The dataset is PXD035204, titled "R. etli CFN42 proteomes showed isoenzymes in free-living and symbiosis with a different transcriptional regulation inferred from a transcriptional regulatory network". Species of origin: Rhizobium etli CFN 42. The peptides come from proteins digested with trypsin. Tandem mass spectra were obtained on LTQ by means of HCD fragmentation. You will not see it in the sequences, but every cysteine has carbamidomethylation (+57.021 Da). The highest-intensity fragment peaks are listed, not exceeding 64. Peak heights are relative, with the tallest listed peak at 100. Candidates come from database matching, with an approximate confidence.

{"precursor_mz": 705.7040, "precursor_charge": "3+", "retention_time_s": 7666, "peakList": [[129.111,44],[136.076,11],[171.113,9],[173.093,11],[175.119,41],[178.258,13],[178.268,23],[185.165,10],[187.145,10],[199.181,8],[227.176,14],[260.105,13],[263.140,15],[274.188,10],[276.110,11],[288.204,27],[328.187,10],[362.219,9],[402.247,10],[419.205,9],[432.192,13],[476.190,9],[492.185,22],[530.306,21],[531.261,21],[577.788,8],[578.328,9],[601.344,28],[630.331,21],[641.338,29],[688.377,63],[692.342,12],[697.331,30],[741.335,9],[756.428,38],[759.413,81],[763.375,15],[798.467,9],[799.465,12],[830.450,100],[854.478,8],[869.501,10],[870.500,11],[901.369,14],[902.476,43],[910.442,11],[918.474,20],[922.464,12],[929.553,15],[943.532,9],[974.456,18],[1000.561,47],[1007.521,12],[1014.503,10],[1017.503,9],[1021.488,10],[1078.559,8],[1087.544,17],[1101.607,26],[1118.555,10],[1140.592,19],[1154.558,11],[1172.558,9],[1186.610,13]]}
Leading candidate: TAMQVVAQNATGIAASAQQVR
Confidence: 99%
Mass error: -0.0 ppm
Bonds covered: 15 of 20
Source protein: Methyl-accepting chemotaxis protein (mcpY, Q2KB20)
Order taken from the database: T1-A2, M3-Q4, A7-A10
Explained peaks: {"y8": 830.450, "y7": 759.413, "y6": 688.377, "y10": 1000.561, "y1": 175.119, "y5": 601.344, "y11": 1101.607, "b5": 531.261, "b6": 630.331, "y4": 530.306, "b4": 432.192, "int. MQ": 260.105, "b2": 173.093, "b12-H2O": 1154.558, "y2": 274.188, "y3": 402.247, "b10": 1014.503, "y9": 943.532, "int. VA": 171.113}